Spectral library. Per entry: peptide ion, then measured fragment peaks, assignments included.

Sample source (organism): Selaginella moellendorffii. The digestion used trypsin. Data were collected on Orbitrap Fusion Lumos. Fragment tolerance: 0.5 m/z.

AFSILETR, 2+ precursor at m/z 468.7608
460.0;100 [prec-H2O++]
718.6;42 [y6]
701.6;27 [y6-NH3]
518.4;21 [y4]
719.5;15 [y6 M+1]
702.6;14 [y6-NH3 M+1]
588.4;10
405.3;9 [y3]
401.2;9 [b4-H2O]
590.4;9
631.6;8 [y5]
456.3;8
367.8;7
459.1;7
419.2;7 [b4]
219.1;7 [b2]
722.6;6
674.5;6
532.5;6 [b5]
350.9;6
235.1;6
533.8;6
191.2;5 [a2]
460.9;5
462.8;5
348.3;5
450.4;5
519.4;4 [y4 M+1]
207.2;4
734.6;4
447.5;4
461.9;4
306.1;3 [b3]
489.5;3
589.5;3
640.0;3
575.6;3
514.3;3 [b5-H2O]
668.5;3
451.2;3
Estimated confidence: 99%

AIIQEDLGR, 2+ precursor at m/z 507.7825
499.1;100 [prec-H2O++]
415.9;84 [y7++]
498.1;52
830.6;37 [y7]
717.6;35 [y6]
495.3;33
612.8;28
496.2;27
589.4;27 [y5]
489.5;25
490.3;22
831.7;20 [y7 M+1]
399.9;20
501.2;18
697.8;13
460.4;13 [y4]
492.4;13
499.9;13
675.1;13
799.7;12
458.5;12
555.5;11 [b5]
493.9;11
485.8;11
676.4;10
603.6;10
654.1;9
477.5;9
475.1;9
718.5;9 [y6 M+1]
726.4;8
497.1;8
727.8;8
662.4;8
487.4;8
465.7;7
468.0;7
472.7;7 [y8++]
426.4;7 [b4]
687.9;7
Estimated confidence: 99%

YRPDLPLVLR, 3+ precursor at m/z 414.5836
299.4;100 [y5++]
535.0;83
645.5;79 [b5]
371.8;60 [b6++]
405.2;39
387.3;33 [y3]
478.1;32 [b8++]
646.5;25 [b5 M+1]
428.4;24 [b7++]
323.3;23 [b5++]
500.5;23 [y4]
597.6;22 [y5]
397.4;21
396.3;19
495.5;18
406.1;17
535.9;15
559.5;15
309.3;14
273.8;13
288.2;13 [y2]
408.7;12
399.2;12
384.4;11
598.6;11 [y5 M+1]
345.2;10
501.5;9 [y4 M+1]
446.5;9
300.3;8
479.0;8
494.7;7
461.7;7
571.2;7
469.1;7
284.2;6
520.5;6
379.1;6
485.3;6
536.7;6
429.4;6
Estimated confidence: 98%